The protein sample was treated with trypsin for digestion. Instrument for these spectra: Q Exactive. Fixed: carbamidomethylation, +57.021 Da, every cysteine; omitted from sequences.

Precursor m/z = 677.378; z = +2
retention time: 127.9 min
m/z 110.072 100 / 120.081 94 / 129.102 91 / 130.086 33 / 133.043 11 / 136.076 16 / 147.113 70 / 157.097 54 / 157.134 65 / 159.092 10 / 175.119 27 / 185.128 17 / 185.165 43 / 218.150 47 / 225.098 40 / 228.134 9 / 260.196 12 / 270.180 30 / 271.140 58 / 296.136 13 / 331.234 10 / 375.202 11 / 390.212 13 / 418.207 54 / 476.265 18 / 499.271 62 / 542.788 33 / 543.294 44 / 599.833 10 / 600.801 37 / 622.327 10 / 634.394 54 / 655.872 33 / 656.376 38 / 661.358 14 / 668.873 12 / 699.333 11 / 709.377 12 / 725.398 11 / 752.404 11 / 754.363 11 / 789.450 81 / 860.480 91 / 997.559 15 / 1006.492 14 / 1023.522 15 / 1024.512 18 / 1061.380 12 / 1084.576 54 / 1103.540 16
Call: (+43.01)-LISHAGSLSNLAK
Estimated confidence: high
Other possibilities: none found
Explained intensity: 63%; Precursor neutral mass: 1352.741 Da; Residues whose order the peaks leave open: L8-N10
Ion assignments: 110.072 Imm-H; 129.102 a1; 130.086 y1-17; 147.113 y1; 157.097 b1; 157.134 int(LA-28); 185.128 int(LA); 218.150 y2; 225.098 int(SH); 228.134 int(NL); 270.180 b2; 296.136 int(SHA); 331.234 y3; 476.265 b4-18; 499.271 y10(2+); 542.788 y11(2+); 543.294 y11(2+) M+1; 622.327 b6; 668.873 parent-17(2+); 709.377 b7; 789.450 y8; 860.480 y9; 997.559 y10; 1006.492 b10-17; 1023.522 b10; 1084.576 y11